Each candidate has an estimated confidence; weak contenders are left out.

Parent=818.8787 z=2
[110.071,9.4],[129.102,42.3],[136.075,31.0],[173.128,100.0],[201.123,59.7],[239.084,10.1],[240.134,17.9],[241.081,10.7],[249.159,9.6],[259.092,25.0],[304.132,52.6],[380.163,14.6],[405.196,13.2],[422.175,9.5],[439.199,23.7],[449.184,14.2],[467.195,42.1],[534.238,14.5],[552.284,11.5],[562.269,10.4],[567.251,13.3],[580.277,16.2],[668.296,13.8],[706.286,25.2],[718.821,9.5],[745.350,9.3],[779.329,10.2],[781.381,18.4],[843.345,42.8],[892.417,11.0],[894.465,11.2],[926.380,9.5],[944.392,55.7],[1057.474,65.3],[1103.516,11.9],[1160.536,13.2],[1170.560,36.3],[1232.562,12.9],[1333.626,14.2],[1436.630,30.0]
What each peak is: 405.20 [y3], 534.24 [y4], 706.29 [y6], 843.35 [y7], 422.18 [y7(2+)], 944.39 [y8], 1057.47 [y9], 1170.56 [y10], 1333.63 [y11], 1436.63 [y12], 718.82 [y12(2+)], 201.12 [b2], 304.13 [b3], 467.20 [b4], 580.28 [b5], 1103.52 [b10], 1232.56 [b11], 745.35 [b13(2+)], 259.09 [y2-H2O], 926.38 [y8-H2O], 449.18 [b4-H2O], 562.27 [b5-H2O], 173.13 [a2], 439.20 [a4], 552.28 [a5], 380.16 [LCY internal], 110.07 [imm. H], 136.08 [imm. Y]
Likeliest peptide: SLCYIITHGDEKEE
Confidence: confident
Modifications: none; Molecular formula: C70H109N17O26S; Mass error: -1.3 ppm; Bond coverage: 10 of 13; Protein's organism: Homo sapiens; Measured neutral mass: 1635.743 Da; Residues whose order the peaks leave open: S1-L2, G9-D10, K12-E13

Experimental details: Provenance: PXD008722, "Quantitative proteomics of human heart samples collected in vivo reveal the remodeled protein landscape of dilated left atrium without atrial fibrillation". Species of origin: Homo sapiens. Conditions of this sample: material: right atrium biopsy; clinical group: mitral valve regurgitation; fraction: 3. Protein digestion was performed with trypsin. Fragmentation: HCD; instrument: Q Exactive.